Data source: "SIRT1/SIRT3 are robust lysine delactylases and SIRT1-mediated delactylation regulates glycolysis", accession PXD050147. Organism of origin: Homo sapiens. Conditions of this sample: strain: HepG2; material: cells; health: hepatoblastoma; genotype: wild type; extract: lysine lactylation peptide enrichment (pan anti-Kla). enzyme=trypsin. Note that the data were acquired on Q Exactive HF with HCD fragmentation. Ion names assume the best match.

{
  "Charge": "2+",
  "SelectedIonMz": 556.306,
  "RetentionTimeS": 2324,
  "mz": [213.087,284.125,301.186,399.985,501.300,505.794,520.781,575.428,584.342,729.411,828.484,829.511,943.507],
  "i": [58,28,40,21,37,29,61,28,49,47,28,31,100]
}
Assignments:
213.087,internal PD
284.125,b3
301.186,y3
501.300,y4
520.781,y9^2
729.411,y6
828.484,y7
943.507,y8
Putative IDs:
1) APDVDIK[+72.0211]GPK (fairly high, 90%)
Explained intensity: 72% | Bond coverage: 6 of 9 | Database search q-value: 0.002 | From protein: Neuroblast differentiation-associated protein AHNAK (AHNAK, Q09666) | Precursor neutral mass: 1110.597 Da